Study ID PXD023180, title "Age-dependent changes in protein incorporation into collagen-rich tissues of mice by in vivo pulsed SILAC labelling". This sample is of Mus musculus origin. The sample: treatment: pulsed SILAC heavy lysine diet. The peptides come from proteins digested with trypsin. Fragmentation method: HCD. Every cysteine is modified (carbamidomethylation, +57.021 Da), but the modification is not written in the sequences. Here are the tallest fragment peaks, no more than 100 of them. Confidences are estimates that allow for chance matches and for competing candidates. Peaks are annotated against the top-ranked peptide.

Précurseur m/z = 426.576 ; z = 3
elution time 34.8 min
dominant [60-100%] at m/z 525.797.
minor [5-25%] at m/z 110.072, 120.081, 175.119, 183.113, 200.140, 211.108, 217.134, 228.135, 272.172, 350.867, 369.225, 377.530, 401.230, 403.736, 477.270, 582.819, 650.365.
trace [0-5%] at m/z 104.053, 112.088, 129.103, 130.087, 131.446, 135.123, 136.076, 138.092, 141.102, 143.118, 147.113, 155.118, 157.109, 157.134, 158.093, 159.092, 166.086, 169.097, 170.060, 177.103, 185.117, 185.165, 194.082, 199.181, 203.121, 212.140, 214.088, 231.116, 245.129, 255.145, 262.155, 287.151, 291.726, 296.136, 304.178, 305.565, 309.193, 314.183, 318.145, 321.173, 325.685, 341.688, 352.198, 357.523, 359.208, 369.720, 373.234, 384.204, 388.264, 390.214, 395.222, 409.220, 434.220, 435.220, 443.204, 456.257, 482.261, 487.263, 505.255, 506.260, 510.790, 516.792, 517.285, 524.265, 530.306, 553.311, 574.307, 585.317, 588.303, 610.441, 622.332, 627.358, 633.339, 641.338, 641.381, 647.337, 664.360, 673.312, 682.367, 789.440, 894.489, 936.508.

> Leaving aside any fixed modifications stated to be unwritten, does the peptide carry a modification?
Nope.

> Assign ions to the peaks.
112.088: imm. R-NH3, 120.081: imm. F, 157.109: y1-H2O, 158.093: y1-NH3, 175.119: y1, 185.117: y3++, 200.140: a2, 211.108: b2-NH3, 217.134: int(PF-CO), 228.135: b2, 245.129: int(PF), 255.145: y2-NH3, 272.172: y2, 304.178: int(FR), 325.685: y6++, 350.867: y9+++, 352.198: y3-NH3, 369.225: y3, 395.222: y7-NH3++, 401.230: int(PFR), 403.736: y7++, 456.257: y4, 477.270: y8++, 516.792: y9-H2O++, 517.285: y9-NH3++, 525.797: y9++, 553.311: y5, 574.307: y10-NH3++, 582.819: y10++, 633.339: y6-NH3, 650.365: y6, 682.367: int(PFRPPS), 789.440: y7-NH3, 936.508: y8-NH3

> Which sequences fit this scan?
LNPFRPPSPPR (very strong, 99%)